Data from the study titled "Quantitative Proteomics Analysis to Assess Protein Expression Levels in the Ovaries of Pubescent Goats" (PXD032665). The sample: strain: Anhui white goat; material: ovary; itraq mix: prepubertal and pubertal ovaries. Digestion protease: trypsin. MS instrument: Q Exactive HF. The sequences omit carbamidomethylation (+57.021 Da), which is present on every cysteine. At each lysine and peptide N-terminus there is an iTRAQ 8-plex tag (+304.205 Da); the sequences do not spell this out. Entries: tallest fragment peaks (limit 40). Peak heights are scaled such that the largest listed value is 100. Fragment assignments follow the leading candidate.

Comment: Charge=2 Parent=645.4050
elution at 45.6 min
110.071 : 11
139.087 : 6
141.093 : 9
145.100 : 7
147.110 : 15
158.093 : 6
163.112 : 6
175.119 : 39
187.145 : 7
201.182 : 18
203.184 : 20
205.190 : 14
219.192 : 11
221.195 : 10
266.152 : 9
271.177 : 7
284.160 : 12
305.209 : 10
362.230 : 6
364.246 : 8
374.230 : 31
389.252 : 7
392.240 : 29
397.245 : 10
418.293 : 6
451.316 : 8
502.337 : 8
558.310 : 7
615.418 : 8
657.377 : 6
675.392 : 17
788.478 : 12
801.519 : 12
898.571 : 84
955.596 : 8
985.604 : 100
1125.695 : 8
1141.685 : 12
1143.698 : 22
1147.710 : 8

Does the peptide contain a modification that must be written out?
No, none.

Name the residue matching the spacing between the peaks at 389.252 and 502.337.
Subtraction gives 113.085, which matches the residue mass of leucine or isoleucine (L/I) (113.084).

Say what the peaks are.
y_1-NH3 = 158.093; y_1 = 175.119; internal PSV-H2O = 266.152; y_2-NH3 = 271.177; internal PSV = 284.160; a_1 = 364.246; y_3 = 389.252; b_1 = 392.240; internal PSVL = 397.245; y_4 = 502.337; b_3-H2O = 558.310; y_5 = 615.418; b_4-H2O = 657.377; b_4 = 675.392; b_5 = 788.478; y_7 = 801.519; y_8 = 898.571

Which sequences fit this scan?
- SPSVLLTLR, probability 99%

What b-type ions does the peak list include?
b1, b4 and b5.

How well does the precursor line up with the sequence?
The calculated m/z equals 645.4083; accordingly, the error equals -5.2 ppm.

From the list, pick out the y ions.
y1, y3, y4, y5, y7 and y8.